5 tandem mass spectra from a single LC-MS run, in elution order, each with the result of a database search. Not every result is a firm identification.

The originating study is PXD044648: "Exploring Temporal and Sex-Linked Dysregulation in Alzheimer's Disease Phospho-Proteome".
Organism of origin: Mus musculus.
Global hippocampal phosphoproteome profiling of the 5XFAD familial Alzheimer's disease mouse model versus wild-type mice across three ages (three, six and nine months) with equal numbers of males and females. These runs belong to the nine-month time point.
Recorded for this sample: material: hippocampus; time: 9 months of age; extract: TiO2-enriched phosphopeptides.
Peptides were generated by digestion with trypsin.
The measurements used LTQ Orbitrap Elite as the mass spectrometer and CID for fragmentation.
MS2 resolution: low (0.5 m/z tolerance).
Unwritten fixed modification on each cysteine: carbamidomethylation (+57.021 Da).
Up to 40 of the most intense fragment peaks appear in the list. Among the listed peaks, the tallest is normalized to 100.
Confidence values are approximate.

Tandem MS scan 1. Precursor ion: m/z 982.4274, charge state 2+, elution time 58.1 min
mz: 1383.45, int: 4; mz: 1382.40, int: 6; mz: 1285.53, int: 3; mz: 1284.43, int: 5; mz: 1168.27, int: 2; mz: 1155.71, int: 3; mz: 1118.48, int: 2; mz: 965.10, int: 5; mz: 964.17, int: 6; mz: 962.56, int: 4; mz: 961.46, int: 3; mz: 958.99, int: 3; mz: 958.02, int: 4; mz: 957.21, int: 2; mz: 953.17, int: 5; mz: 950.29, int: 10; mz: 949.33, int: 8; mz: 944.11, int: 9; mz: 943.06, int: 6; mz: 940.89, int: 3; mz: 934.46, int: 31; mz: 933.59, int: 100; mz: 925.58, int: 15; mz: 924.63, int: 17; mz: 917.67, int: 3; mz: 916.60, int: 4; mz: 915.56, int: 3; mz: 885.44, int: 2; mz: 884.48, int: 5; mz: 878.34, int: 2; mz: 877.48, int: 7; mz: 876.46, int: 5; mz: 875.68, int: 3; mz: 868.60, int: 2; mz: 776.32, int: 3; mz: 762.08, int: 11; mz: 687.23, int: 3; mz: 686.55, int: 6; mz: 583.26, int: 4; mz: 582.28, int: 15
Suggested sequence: DLDGS(+79.97)YDQLTGHPPGPSK
Reliability: 0.85
Close rivals: DLDGSYDQLT(+79.97)GHPPGPSK, 0.05
Identified fragments (best match):
mz: 1383.45, int: 4 [b12 iso1]; mz: 1382.40, int: 6 [b12]; mz: 1285.53, int: 3 [b12-H3PO4 iso1]; mz: 1284.43, int: 5 [b12-H3PO4]; mz: 1168.27, int: 2 [unknown]; mz: 1155.71, int: 3 [unknown]; mz: 1118.48, int: 2 [y11]; mz: 965.10, int: 5 [unknown]; mz: 964.17, int: 6 [unknown]; mz: 962.56, int: 4 [unknown]; mz: 961.46, int: 3 [unknown]; mz: 958.99, int: 3 [unknown]; mz: 958.02, int: 4 [unknown]; mz: 957.21, int: 2 [b8-NH3]; mz: 953.17, int: 5 [unknown]; mz: 950.29, int: 10 [unknown]; mz: 949.33, int: 8 [unknown]; mz: 944.11, int: 9 [unknown]; mz: 943.06, int: 6 [unknown]; mz: 940.89, int: 3 [unknown]; mz: 934.46, int: 31 [unknown]; mz: 933.59, int: 100 [p-H3PO4^2]; mz: 925.58, int: 15 [unknown]; mz: 924.63, int: 17 [unknown]; mz: 917.67, int: 3 [unknown]; mz: 916.60, int: 4 [unknown]; mz: 915.56, int: 3 [unknown]; mz: 885.44, int: 2 [unknown]; mz: 884.48, int: 5 [unknown]; mz: 878.34, int: 2 [y9 iso1]; mz: 877.48, int: 7 [y9]; mz: 876.46, int: 5 [b8-H3PO4]; mz: 875.68, int: 3 [unknown]; mz: 868.60, int: 2 [unknown]; mz: 776.32, int: 3 [y8]; mz: 762.08, int: 11 [y15-H3PO4^2]; mz: 687.23, int: 3 [unknown]; mz: 686.55, int: 6 [unknown]; mz: 583.26, int: 4 [y6 iso1]; mz: 582.28, int: 15 [y6]

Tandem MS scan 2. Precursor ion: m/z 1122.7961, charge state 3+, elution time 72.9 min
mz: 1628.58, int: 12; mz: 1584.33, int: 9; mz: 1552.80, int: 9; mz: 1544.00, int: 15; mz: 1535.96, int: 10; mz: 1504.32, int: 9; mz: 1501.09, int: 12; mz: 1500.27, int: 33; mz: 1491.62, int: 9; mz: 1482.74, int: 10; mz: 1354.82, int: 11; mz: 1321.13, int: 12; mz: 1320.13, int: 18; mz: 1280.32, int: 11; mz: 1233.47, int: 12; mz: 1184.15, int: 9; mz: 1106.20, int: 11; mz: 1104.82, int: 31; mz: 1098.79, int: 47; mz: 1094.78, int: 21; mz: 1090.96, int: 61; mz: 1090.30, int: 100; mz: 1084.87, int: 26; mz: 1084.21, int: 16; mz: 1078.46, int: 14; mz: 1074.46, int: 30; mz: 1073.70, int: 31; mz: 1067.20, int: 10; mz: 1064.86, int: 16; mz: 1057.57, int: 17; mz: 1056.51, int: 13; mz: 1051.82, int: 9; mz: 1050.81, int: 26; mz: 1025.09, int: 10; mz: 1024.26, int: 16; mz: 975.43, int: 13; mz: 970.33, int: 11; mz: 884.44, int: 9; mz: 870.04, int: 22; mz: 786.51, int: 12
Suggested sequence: AQPAPPELNSESEDYS(+79.97)PSSSETVRSPNS(+79.97)PF
Reliability: 0.35
Close rivals: AQPAPPELNSESEDYS(+79.97)PSSSETVRS(+79.97)PNSPF, 0.35; another sequence or form, 0.30
Identified fragments (best match):
mz: 1628.58, int: 12 [b15]; mz: 1584.33, int: 9 [y28^2]; mz: 1552.80, int: 9 [b28^2]; mz: 1544.00, int: 15 [unknown]; mz: 1535.96, int: 10 [y27^2]; mz: 1504.32, int: 9 [unknown]; mz: 1501.09, int: 12 [unknown]; mz: 1500.27, int: 33 [y26^2]; mz: 1491.62, int: 9 [unknown]; mz: 1482.74, int: 10 [unknown]; mz: 1354.82, int: 11 [unknown]; mz: 1321.13, int: 12 [unknown]; mz: 1320.13, int: 18 [b24^2]; mz: 1280.32, int: 11 [unknown]; mz: 1233.47, int: 12 [unknown]; mz: 1184.15, int: 9 [unknown]; mz: 1106.20, int: 11 [unknown]; mz: 1104.82, int: 31 [unknown]; mz: 1098.79, int: 47 [unknown]; mz: 1094.78, int: 21 [unknown]; mz: 1090.96, int: 61 [unknown]; mz: 1090.30, int: 100 [p-H3PO4^3]; mz: 1084.87, int: 26 [unknown]; mz: 1084.21, int: 16 [y9]; mz: 1078.46, int: 14 [unknown]; mz: 1074.46, int: 30 [unknown]; mz: 1073.70, int: 31 [y18^2]; mz: 1067.20, int: 10 [unknown]; mz: 1064.86, int: 16 [unknown]; mz: 1057.57, int: 17 [unknown]; mz: 1056.51, int: 13 [unknown]; mz: 1051.82, int: 9 [unknown]; mz: 1050.81, int: 26 [unknown]; mz: 1025.09, int: 10 [unknown]; mz: 1024.26, int: 16 [unknown]; mz: 975.43, int: 13 [unknown]; mz: 970.33, int: 11 [unknown]; mz: 884.44, int: 9 [y7]; mz: 870.04, int: 22 [y15^2]; mz: 786.51, int: 12 [unknown]

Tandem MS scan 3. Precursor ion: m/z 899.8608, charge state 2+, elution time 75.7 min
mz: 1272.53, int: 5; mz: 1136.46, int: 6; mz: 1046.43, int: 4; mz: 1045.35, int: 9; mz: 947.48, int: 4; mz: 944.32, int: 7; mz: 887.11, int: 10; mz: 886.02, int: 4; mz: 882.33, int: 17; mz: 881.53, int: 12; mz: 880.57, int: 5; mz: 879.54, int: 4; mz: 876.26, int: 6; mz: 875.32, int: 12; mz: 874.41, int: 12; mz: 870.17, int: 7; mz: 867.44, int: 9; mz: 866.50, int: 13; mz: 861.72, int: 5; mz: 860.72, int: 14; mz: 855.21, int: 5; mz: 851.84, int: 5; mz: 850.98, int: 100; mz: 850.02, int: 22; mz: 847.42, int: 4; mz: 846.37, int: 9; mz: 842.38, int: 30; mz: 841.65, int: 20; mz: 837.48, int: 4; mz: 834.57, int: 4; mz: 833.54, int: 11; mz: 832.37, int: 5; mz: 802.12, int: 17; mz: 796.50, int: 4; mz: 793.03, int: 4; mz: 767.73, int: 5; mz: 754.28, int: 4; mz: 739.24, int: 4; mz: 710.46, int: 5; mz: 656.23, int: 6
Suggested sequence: S(+79.97)PDFNLTGSQS(+79.97)NMLK
Reliability: 0.50
Close rivals: S(+79.97)PDFNLTGS(+79.97)QSNMLK, 0.35
Identified fragments (best match):
mz: 1272.53, int: 5 [y11]; mz: 1136.46, int: 6 [unknown]; mz: 1046.43, int: 4 [y9 iso1]; mz: 1045.35, int: 9 [y9]; mz: 947.48, int: 4 [y9-H3PO4]; mz: 944.32, int: 7 [y8]; mz: 887.11, int: 10 [y7]; mz: 886.02, int: 4 [unknown]; mz: 882.33, int: 17 [unknown]; mz: 881.53, int: 12 [unknown]; mz: 880.57, int: 5 [unknown]; mz: 879.54, int: 4 [unknown]; mz: 876.26, int: 6 [unknown]; mz: 875.32, int: 12 [unknown]; mz: 874.41, int: 12 [unknown]; mz: 870.17, int: 7 [unknown]; mz: 867.44, int: 9 [unknown]; mz: 866.50, int: 13 [unknown]; mz: 861.72, int: 5 [unknown]; mz: 860.72, int: 14 [unknown]; mz: 855.21, int: 5 [b7]; mz: 851.84, int: 5 [unknown]; mz: 850.98, int: 100 [p-H3PO4^2]; mz: 850.02, int: 22 [unknown]; mz: 847.42, int: 4 [y8-H3PO4 iso1]; mz: 846.37, int: 9 [y8-H3PO4]; mz: 842.38, int: 30 [unknown]; mz: 841.65, int: 20 [unknown]; mz: 837.48, int: 4 [unknown]; mz: 834.57, int: 4 [unknown]; mz: 833.54, int: 11 [unknown]; mz: 832.37, int: 5 [unknown]; mz: 802.12, int: 17 [unknown]; mz: 796.50, int: 4 [unknown]; mz: 793.03, int: 4 [unknown]; mz: 767.73, int: 5 [unknown]; mz: 754.28, int: 4 [b6]; mz: 739.24, int: 4 [unknown]; mz: 710.46, int: 5 [y12^2]; mz: 656.23, int: 6 [b6-H3PO4]

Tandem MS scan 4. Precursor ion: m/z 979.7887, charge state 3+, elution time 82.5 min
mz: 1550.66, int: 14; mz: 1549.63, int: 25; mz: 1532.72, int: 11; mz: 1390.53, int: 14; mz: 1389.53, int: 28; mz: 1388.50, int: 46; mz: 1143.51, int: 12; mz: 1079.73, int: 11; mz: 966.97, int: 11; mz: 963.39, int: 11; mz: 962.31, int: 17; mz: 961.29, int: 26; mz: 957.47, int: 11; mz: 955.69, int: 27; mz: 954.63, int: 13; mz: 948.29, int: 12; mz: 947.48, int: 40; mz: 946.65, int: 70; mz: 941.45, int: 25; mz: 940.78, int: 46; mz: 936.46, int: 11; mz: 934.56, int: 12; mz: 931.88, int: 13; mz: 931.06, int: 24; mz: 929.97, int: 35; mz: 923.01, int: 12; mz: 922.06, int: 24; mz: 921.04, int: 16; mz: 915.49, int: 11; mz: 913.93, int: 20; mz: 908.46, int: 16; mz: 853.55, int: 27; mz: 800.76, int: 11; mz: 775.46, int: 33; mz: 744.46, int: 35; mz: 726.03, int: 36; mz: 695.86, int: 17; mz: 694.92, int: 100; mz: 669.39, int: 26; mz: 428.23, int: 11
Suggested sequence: QVS(+79.97)VTNDGSQLGALVPSECGDLSDPALK
Reliability: 0.50
Close rivals: QVSVT(+79.97)NDGSQLGALVPSECGDLSDPALK, 0.25; QVSVTNDGS(+79.97)QLGALVPSECGDLSDPALK, 0.15
Identified fragments (best match):
mz: 1550.66, int: 14 [b15 iso1]; mz: 1549.63, int: 25 [b15]; mz: 1532.72, int: 11 [unknown]; mz: 1390.53, int: 14 [unknown]; mz: 1389.53, int: 28 [y13 iso1]; mz: 1388.50, int: 46 [y13]; mz: 1143.51, int: 12 [unknown]; mz: 1079.73, int: 11 [unknown]; mz: 966.97, int: 11 [unknown]; mz: 963.39, int: 11 [unknown]; mz: 962.31, int: 17 [unknown]; mz: 961.29, int: 26 [unknown]; mz: 957.47, int: 11 [unknown]; mz: 955.69, int: 27 [unknown]; mz: 954.63, int: 13 [unknown]; mz: 948.29, int: 12 [unknown]; mz: 947.48, int: 40 [unknown]; mz: 946.65, int: 70 [unknown]; mz: 941.45, int: 25 [unknown]; mz: 940.78, int: 46 [unknown]; mz: 936.46, int: 11 [unknown]; mz: 934.56, int: 12 [unknown]; mz: 931.88, int: 13 [unknown]; mz: 931.06, int: 24 [unknown]; mz: 929.97, int: 35 [unknown]; mz: 923.01, int: 12 [unknown]; mz: 922.06, int: 24 [unknown]; mz: 921.04, int: 16 [unknown]; mz: 915.49, int: 11 [y9]; mz: 913.93, int: 20 [unknown]; mz: 908.46, int: 16 [unknown]; mz: 853.55, int: 27 [unknown]; mz: 800.76, int: 11 [y15^2]; mz: 775.46, int: 33 [b15^2]; mz: 744.46, int: 35 [y14^2]; mz: 726.03, int: 36 [b14^2]; mz: 695.86, int: 17 [unknown]; mz: 694.92, int: 100 [y13^2]; mz: 669.39, int: 26 [b13^2]; mz: 428.23, int: 11 [y4]

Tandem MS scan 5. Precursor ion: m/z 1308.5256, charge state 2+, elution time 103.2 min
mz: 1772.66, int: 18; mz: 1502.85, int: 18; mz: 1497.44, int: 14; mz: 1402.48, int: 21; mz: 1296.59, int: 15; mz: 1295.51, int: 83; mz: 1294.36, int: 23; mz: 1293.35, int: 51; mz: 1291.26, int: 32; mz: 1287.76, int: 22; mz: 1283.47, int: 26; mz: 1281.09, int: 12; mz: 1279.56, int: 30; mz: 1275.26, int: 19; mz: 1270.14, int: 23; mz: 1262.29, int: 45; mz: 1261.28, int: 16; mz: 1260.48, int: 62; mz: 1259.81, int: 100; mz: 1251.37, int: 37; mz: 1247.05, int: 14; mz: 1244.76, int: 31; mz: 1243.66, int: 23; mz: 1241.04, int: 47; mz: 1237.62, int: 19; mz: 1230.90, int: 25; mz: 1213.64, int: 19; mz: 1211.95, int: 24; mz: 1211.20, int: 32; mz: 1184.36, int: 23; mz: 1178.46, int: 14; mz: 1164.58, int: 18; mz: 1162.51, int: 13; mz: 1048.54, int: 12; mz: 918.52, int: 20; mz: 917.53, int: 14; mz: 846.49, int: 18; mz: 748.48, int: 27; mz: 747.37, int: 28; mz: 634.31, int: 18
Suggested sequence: YVEDTDGS(+79.97)S(+79.97)PEDLMAVLTGAEEK
Reliability: 0.60
Close rivals: YVEDT(+79.97)DGSS(+79.97)PEDLMAVLTGAEEK, 0.20; YVEDT(+79.97)DGS(+79.97)SPEDLMAVLTGAEEK, 0.05
Identified fragments (best match):
mz: 1772.66, int: 18 [unknown]; mz: 1502.85, int: 18 [y14]; mz: 1497.44, int: 14 [unknown]; mz: 1402.48, int: 21 [unknown]; mz: 1296.59, int: 15 [unknown]; mz: 1295.51, int: 83 [unknown]; mz: 1294.36, int: 23 [unknown]; mz: 1293.35, int: 51 [unknown]; mz: 1291.26, int: 32 [unknown]; mz: 1287.76, int: 22 [unknown]; mz: 1283.47, int: 26 [unknown]; mz: 1281.09, int: 12 [unknown]; mz: 1279.56, int: 30 [unknown]; mz: 1275.26, int: 19 [unknown]; mz: 1270.14, int: 23 [unknown]; mz: 1262.29, int: 45 [unknown]; mz: 1261.28, int: 16 [unknown]; mz: 1260.48, int: 62 [unknown]; mz: 1259.81, int: 100 [p-H3PO4^2]; mz: 1251.37, int: 37 [unknown]; mz: 1247.05, int: 14 [unknown]; mz: 1244.76, int: 31 [unknown]; mz: 1243.66, int: 23 [unknown]; mz: 1241.04, int: 47 [unknown]; mz: 1237.62, int: 19 [unknown]; mz: 1230.90, int: 25 [unknown]; mz: 1213.64, int: 19 [unknown]; mz: 1211.95, int: 24 [unknown]; mz: 1211.20, int: 32 [b10]; mz: 1184.36, int: 23 [unknown]; mz: 1178.46, int: 14 [unknown]; mz: 1164.58, int: 18 [unknown]; mz: 1162.51, int: 13 [unknown]; mz: 1048.54, int: 12 [y10]; mz: 918.52, int: 20 [unknown]; mz: 917.53, int: 14 [y9]; mz: 846.49, int: 18 [y8]; mz: 748.48, int: 27 [unknown]; mz: 747.37, int: 28 [y7]; mz: 634.31, int: 18 [y6]